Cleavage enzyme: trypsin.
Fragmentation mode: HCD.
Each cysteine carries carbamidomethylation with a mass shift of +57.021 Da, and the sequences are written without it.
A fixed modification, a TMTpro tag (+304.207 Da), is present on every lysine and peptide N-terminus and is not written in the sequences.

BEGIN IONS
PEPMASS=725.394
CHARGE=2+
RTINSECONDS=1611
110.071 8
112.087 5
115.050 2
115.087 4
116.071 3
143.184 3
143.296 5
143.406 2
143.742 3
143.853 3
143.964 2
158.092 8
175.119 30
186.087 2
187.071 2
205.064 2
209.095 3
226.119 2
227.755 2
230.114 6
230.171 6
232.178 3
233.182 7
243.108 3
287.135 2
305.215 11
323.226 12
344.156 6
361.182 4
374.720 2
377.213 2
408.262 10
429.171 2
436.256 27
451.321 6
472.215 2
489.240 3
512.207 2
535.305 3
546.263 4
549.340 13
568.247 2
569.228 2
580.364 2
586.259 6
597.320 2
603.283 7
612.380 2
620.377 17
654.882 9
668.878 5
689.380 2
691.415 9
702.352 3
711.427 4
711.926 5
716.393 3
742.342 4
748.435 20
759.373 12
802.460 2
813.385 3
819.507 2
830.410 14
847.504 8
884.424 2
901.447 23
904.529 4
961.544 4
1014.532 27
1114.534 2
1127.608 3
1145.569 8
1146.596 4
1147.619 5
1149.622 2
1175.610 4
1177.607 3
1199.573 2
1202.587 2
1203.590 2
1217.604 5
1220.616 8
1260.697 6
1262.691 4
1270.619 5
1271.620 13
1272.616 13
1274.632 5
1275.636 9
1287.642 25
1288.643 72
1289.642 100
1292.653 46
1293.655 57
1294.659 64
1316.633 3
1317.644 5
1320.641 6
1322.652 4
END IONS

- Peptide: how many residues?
  Residues: 12.

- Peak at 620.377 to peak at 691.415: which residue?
  The gap equals 71.038 and corresponds to alanine (A), which has a residue mass of 71.037.

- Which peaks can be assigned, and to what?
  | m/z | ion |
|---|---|
| 175.119 | y1 +R |
| 361.182 | y3 +GE |
| 489.240 | y4 +Q |
| 546.263 | y5 +G |
| 603.283 | y6 +G |
| 702.352 | y7 +V |
| 759.373 | y8 +G |
| 830.410 | y9 +A |
| 901.447 | y10 +A |
| 1014.532 | y11 +L |
| 436.256 | b1 +M |
| 549.340 | b2 +L |
| 620.377 | b3 +A |
| 691.415 | b4 +A |
| 748.435 | b5 +G |
| 847.504 | b6 +V |
| 904.529 | b7 +G |
| 961.544 | b8 +G |
| 158.092 | y1-17 |
| 287.135 | y2-17 |
| 344.156 | y3-17 |
| 472.215 | y4-17 |
| 586.259 | y6-17 |
| 742.342 | y8-17 |
| 813.385 | y9-17 |
| 884.424 | y10-17 |
| 408.262 | a1 |
| 819.507 | a6 |
| 716.393 | p-18^2+ |
| 243.108 | int. GGQ |
| 112.087 | imm(R-17) |
| 305.215 | tag ion |

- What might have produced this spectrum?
  MLAAGVGGQGER [0.99]

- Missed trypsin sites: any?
  No missed cleavages.

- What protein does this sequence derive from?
  Isoform 2 of Histone deacetylase complex subunit SAP18 (SAP18, O00422-2), residues 1 to 12.